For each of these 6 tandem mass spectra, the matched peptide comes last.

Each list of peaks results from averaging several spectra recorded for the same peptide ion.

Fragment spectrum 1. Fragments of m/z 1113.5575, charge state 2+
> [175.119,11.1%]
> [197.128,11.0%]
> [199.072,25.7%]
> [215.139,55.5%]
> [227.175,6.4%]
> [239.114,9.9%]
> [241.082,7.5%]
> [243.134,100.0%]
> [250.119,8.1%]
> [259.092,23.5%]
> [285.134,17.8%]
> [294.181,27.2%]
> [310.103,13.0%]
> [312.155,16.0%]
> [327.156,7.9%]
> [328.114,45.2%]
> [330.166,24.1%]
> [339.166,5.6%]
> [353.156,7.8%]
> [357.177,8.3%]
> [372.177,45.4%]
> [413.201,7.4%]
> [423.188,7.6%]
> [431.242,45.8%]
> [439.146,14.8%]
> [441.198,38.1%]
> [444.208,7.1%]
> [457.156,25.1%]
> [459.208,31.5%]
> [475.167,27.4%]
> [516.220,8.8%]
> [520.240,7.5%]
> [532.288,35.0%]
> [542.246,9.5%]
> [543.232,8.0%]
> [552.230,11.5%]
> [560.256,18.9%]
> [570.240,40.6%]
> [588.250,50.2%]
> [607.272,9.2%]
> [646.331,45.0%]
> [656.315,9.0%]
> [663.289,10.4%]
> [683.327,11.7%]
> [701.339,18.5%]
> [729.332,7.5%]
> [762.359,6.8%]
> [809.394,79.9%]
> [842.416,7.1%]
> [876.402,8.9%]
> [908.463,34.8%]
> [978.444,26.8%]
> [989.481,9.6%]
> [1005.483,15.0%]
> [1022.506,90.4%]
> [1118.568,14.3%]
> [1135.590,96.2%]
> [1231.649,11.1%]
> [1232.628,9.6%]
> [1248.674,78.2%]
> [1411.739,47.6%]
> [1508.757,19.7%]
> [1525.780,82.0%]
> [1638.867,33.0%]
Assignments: y(2) +FK at 294.181, y(3) +H at 431.242, y(4) +T at 532.288, y(5) +N at 646.331, y(6) +Y at 809.394, y(7) +V at 908.463, y(8) +N at 1022.506, y(9) +L at 1135.590, y(10) +L at 1248.674, y(11) +Y at 1411.739, y(12) +N at 1525.780, y(13) +I at 1638.867, b(2) +IE at 243.134, b(3) +E at 372.177, b(4) +S at 459.208, b(5) +E at 588.250, b(6) +I at 701.339, b(8) +NY at 978.444, y(8)-NH3 at 1005.483, y(9)-NH3 at 1118.568, y(10)-NH3 at 1231.649, y(12)-NH3 at 1508.757, b(4)-H2O at 441.198, b(5)-H2O at 570.240, b(6)-H2O at 683.327, a(2) at 215.139, a(5) at 560.256, internal LL at 227.175, internal TH at 239.114, internal EE-H2O at 241.082, internal EE at 259.092, internal HF at 285.134, internal SEI-H2O at 312.155, internal SEI at 330.166, internal EIN-H2O at 339.166, internal NTH at 353.156, internal EIN at 357.177, internal SEIN at 444.208, internal EESE at 475.167, internal YNTH at 516.220, internal EINY at 520.240
Candidate peptides:
#1 IEESEINYLLNVYNTHFK, very high
Mods: none
Elemental formula: C102H152N24O32
Bonds covered: 15 of 17
Protein match: Aerobic glycerol-3-phosphate dehydrogenase (glpD, P13035)
Taxon: Escherichia coli
Residues whose order the peaks leave open: I1-E2, F17-K18

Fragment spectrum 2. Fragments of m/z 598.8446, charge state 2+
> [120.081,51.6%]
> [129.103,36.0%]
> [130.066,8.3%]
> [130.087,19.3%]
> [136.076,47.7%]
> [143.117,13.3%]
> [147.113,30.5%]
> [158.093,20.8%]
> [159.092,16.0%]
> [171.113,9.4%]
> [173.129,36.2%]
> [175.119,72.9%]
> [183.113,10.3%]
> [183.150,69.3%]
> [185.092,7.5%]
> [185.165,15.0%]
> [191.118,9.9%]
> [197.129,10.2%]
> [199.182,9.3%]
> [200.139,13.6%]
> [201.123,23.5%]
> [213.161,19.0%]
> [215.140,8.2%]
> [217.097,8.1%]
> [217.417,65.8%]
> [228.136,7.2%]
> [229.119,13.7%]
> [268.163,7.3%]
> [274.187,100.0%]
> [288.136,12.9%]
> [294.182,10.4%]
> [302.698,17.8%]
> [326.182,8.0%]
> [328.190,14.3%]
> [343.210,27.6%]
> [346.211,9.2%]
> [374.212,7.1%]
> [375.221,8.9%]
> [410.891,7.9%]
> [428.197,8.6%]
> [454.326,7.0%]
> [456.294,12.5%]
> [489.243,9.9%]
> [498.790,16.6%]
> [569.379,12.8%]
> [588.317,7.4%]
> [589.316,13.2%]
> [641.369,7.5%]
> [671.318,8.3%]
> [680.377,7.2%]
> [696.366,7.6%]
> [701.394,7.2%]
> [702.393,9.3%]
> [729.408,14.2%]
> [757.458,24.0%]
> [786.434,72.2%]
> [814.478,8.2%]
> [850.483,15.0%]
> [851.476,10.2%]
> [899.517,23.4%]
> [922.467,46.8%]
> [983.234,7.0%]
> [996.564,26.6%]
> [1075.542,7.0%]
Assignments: y(1) +R at 175.119, y(3) +PA at 343.210, y(4) +L at 456.294, y(5) +L at 569.379, y(6) +C(+57.02) at 729.408, y(7) +G at 786.434, y(8) +L at 899.517, y(9) +P at 996.564, y(9)^2 at 498.790, b(2) +IS at 201.123, y(1)-NH3 at 158.093, y(3)-NH3 at 326.182, b(2)-H2O at 183.113, a(2) at 173.129, internal PLG at 268.163, internal PLGC(+57.02) at 428.197
Candidate peptides:
#1 ISPLGC(+57.02)LLPAR, very high
Mods: carbamidomethylation on C6
Elemental formula: C53H93N15O14S
Bonds covered: 8 of 10
Residues whose order the peaks leave open: I1-S2, P9-A10

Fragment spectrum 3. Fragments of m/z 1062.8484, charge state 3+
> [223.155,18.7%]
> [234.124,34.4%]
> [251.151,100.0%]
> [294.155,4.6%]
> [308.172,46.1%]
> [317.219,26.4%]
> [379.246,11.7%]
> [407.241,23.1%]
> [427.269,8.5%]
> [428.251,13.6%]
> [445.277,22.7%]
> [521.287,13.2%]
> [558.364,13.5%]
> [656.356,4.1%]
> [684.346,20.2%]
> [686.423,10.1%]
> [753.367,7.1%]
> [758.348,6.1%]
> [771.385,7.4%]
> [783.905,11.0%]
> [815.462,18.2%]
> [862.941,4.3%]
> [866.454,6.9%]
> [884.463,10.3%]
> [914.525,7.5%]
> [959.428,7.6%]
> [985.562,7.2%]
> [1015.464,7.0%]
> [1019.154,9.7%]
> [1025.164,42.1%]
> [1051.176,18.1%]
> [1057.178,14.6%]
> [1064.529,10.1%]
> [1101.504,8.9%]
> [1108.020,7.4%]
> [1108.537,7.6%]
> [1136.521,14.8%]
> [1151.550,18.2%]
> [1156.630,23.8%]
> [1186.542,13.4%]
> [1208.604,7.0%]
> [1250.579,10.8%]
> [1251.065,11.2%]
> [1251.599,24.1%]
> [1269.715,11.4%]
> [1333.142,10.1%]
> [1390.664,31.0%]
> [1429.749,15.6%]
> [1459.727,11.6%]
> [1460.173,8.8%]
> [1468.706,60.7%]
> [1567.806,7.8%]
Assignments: y(3) +LGK at 317.219, y(4) +Q at 445.277, y(5) +I at 558.364, y(6) +Q at 686.423, y(7) +E at 815.462, y(8) +V at 914.525, y(9) +A at 985.562, y(11) +GN at 1156.630, y(12) +I at 1269.715, y(13) +C(+57.02) at 1429.749, y(14)^2 +H at 783.905, y(16)^2 +SA at 862.941, y(20)^2 at 1064.529, y(21)^2 +S at 1108.020, y(22)^2 +S at 1151.550, y(24)^2 +SI at 1251.599, y(25)^2 +Y at 1333.142, y(26)^2 +N(+0.98) at 1390.664, y(28)^2 +GV at 1468.706, y(29)^3 +H at 1025.164, b(2) +IH at 251.151, b(3) +G at 308.172, b(4) +V at 407.241, b(18)^2 at 959.428, b(21)^2 +IGN at 1101.504, b(23)^2 +AV at 1186.542, b(24)^2 +E at 1251.065, y(4)-H2O at 427.269, y(4)-NH3 at 428.251, y(28)-NH3^2 at 1460.173, a(2) at 223.155, a(4) at 379.246, precursor-NH3^3 at 1057.178, internal HGV at 294.155, y(21)^2 13C at 1108.537
Candidate peptides:
#1 IHGVN(+0.98)YSISSAC(+57.02)ATSAHC(+57.02)IGNAVEQIQLGK, high
#2 IHGVNYSISSAC(+57.02)ATSAHC(+57.02)IGN(+0.98)AVEQIQLGK, very low
These differ only in where the modification sits.
Mods: deamidation on N5, carbamidomethylation on C12 and carbamidomethylation on C18
Elemental formula: C134H216N40O46S2
Bonds covered: 21 of 29
Protein match: 3-oxoacyl-[acyl-carrier-protein] synthase 1 (fabB, P0A953)
Taxon: Escherichia coli
Residues whose order the peaks leave open: S7-I8, A11-T14, S15-A16, G20-N21, L28-K30

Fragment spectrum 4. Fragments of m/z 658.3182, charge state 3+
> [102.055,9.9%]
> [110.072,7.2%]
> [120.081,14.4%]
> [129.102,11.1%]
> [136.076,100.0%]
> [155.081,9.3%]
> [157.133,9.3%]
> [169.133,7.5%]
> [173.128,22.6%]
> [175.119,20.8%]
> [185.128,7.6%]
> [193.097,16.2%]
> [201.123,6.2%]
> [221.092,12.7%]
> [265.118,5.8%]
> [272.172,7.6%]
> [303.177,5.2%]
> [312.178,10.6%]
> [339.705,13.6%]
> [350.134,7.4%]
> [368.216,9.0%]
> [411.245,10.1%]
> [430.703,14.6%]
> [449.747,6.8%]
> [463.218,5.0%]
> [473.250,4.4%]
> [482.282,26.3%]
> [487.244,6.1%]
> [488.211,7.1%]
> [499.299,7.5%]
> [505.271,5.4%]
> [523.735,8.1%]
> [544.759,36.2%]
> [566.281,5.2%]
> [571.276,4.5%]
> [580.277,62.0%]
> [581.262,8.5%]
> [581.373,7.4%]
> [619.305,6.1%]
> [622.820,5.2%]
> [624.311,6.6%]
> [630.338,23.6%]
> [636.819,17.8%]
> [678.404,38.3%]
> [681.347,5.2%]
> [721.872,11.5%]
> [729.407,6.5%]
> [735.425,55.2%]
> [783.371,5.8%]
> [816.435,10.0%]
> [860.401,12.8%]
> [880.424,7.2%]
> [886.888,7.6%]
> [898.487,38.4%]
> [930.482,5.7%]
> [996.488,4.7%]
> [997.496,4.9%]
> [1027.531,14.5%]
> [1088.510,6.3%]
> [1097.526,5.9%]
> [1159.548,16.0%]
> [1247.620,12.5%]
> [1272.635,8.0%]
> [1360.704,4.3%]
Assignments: b(2) +IA at 185.128, b(8) at 860.401, b(8)^2 at 430.703, b(9)^2 +I at 487.244, b(10) +D at 1088.510, b(10)^2 at 544.759, b(11) +A at 1159.548, b(11)^2 at 580.277, b(12) +I at 1272.635, b(12)^2 at 636.819, b(14)^2 +LG at 721.872, y(2)-H2O at 221.092, y(3)-H2O at 350.134, b(11)-H2O^2 at 571.276, a(2) at 157.133, internal LGYE at 463.218, Imm-E at 102.055, Imm-H at 110.072, Imm-Y at 136.076
Candidate peptides:
#1 IAGHHSQEIDAILGYEYG, high
Mods: none
Elemental formula: C88H129N23O29
Bonds covered: 7 of 17
Protein match: Glutamate 5-kinase (proB, P0A7B5)
Taxon: Escherichia coli
Residues whose order the peaks leave open: I1-A2, G3-E8, L13-G14, Y15-G18

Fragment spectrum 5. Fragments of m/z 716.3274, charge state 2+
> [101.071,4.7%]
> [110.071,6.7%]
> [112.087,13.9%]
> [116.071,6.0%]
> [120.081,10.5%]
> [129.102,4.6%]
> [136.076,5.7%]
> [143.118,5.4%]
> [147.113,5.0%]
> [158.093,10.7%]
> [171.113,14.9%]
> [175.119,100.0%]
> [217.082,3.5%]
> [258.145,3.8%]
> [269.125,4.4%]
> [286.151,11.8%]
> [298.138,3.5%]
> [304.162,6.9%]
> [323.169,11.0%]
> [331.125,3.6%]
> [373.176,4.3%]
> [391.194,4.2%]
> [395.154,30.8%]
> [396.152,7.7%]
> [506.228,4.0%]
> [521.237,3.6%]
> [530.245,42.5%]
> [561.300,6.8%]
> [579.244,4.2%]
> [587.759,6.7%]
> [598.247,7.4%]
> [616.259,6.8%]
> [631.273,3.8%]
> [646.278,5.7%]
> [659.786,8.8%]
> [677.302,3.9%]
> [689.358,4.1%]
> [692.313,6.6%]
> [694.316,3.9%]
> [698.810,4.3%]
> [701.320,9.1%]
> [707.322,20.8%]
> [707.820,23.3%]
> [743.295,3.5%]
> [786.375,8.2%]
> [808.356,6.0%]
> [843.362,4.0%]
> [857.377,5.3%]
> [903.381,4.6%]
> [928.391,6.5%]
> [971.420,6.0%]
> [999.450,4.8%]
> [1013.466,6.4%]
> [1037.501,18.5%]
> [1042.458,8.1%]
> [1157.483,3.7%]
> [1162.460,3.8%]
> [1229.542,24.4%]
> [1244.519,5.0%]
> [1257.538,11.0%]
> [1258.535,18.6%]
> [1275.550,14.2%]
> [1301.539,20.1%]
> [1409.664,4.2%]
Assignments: y(1) +R at 175.119, y(2) +E at 304.162, y(3) +S at 391.194, y(5) +GL at 561.300, y(6) +Q at 689.358, y(9) +AYN at 1037.501, y(10)^2 +D(+21.98) at 587.759, y(11)^2 +S at 631.273, y(12)^2 +G at 659.786, b(2) +IG at 171.113, b(3) +S at 258.145, b(4) +D(+21.98) at 395.154, b(7) +AYN at 743.295, b(12) at 1257.538, y(1)-NH3 at 158.093, y(2)-H2O at 286.151, y(7)-NH3 at 786.375, y(10)-NH3 at 1157.483, y(10)-NH3^2 at 579.244, y(11)-NH3 at 1244.519, y(12)-NH3 at 1301.539, a(2) at 143.118, a(12) at 1229.542, precursor-H2O^2 at 707.322, precursor-NH3^2 at 707.820, internal SE at 217.082, Imm-Q at 101.071, Imm-R-NH3 at 112.087, Imm-Y at 136.076, b(4) 13C at 396.152
Candidate peptides:
#1 IGSDAYNQGLSER with a sodium ion in place of a proton (+21.982 Da) (unlocalised), very high
Protein match: Outer membrane protein A (ompA, P0A910)
Taxon: Escherichia coli

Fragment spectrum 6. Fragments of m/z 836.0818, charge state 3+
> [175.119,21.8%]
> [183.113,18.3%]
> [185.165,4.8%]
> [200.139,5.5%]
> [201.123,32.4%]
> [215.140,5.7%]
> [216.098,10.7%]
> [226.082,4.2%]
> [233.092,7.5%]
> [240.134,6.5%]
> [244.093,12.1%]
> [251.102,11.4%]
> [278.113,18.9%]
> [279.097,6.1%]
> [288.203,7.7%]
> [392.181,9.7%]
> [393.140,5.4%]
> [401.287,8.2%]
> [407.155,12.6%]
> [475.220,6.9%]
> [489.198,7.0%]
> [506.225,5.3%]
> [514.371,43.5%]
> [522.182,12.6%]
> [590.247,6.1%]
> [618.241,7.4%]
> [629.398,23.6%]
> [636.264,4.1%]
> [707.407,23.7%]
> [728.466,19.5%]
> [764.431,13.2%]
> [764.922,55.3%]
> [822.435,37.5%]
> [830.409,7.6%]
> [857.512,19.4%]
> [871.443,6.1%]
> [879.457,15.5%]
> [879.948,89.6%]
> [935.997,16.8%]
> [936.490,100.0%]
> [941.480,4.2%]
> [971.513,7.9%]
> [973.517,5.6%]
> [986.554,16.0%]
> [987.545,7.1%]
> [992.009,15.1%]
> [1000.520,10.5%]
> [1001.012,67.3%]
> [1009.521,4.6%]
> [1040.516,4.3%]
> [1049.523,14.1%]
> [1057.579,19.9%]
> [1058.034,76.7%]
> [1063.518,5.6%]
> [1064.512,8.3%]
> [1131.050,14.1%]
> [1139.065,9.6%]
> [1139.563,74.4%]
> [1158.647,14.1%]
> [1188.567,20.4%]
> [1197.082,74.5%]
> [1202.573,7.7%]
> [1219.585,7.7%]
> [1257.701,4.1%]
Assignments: y(1) +R at 175.119, y(2) +L at 288.203, y(3) +L at 401.287, y(4) +I at 514.371, y(5) +D at 629.398, y(6) +V at 728.466, y(7) +E at 857.512, y(8) +E at 986.554, y(10) +TA at 1158.647, y(11) +V at 1257.701, y(12)^2 +R at 707.407, y(13)^2 +N(+0.98) at 764.922, y(14)^2 +D at 822.435, y(15)^2 +D at 879.948, y(16)^2 +I at 936.490, y(17)^2 +E at 1001.012, y(18)^2 +N at 1058.034, y(19)^2 +Y at 1139.563, y(20)^2 +D at 1197.082, b(3) +IDY at 392.181, b(4) +N at 506.225, y(15)-NH3^2 at 871.443, y(17)-H2O^2 at 992.009, y(18)-NH3^2 at 1049.523, y(19)-NH3^2 at 1131.050, y(20)-NH3^2 at 1188.567, b(4)-NH3 at 489.198, b(5)-NH3 at 618.241, a(2) at 201.123, precursor-NH3^3 at 830.409, internal NE-CO at 216.098, internal NE-H2O at 226.082, internal NE at 244.093, internal DY-CO at 251.102, internal YN at 278.113, internal DY at 279.097, internal DYN at 393.140, internal YNE at 407.155, internal DYNE at 522.182, y(8) 13C at 987.545
Candidate peptides:
#1 IDYNEIDDN(+0.98)RVTAEEVDILLR, very high
Mods: deamidation on N9
Elemental formula: C107H172N28O41
Bonds covered: 19 of 20
Protein match: Anaerobic glycerol-3-phosphate dehydrogenase subunit A (glpA, P0A9C0)
Taxon: Escherichia coli
Residues whose order the peaks leave open: T12-A13

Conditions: Material from Escherichia coli was analysed. The technique used to fragment the peptides was HCD.